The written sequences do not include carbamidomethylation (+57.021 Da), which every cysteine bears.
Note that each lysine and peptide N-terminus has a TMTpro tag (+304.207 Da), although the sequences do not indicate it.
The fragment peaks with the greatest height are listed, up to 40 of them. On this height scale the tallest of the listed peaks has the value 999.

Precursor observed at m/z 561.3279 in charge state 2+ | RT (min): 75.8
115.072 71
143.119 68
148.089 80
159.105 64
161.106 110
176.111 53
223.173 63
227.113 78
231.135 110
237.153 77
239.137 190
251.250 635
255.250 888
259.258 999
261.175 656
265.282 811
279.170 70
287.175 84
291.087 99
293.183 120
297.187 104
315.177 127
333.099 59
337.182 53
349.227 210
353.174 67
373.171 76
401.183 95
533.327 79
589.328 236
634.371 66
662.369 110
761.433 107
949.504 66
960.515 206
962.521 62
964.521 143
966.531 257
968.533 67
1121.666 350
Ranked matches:
- IDEVVSR [90%]
Modifications: only the fixed ones
Theoretical neutral mass: 1120.6413 Da
Precursor error: -0.0 ppm
Matched intensity: 8%
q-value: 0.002
Labelled peaks: {"b(2)+": 533.33, "y(5)+": 589.33, "a(3)+": 634.37, "b(3)+": 662.37, "b(4)+": 761.43}

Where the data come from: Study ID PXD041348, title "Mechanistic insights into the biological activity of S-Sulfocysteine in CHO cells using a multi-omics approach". The sample under study is from Cricetulus griseus. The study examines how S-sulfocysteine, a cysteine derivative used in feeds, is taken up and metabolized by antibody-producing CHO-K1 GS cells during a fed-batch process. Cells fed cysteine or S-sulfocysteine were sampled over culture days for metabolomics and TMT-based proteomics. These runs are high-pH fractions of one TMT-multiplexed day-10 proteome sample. Conditions of this sample: run type: fraction series; strain: CHO-K1 GS; material: cells; extract: tryptic peptides, high pH reversed-phase fraction; fraction: fraction 1. Peptides were produced with trypsin as the protease. Source instrument: timsTOF Pro.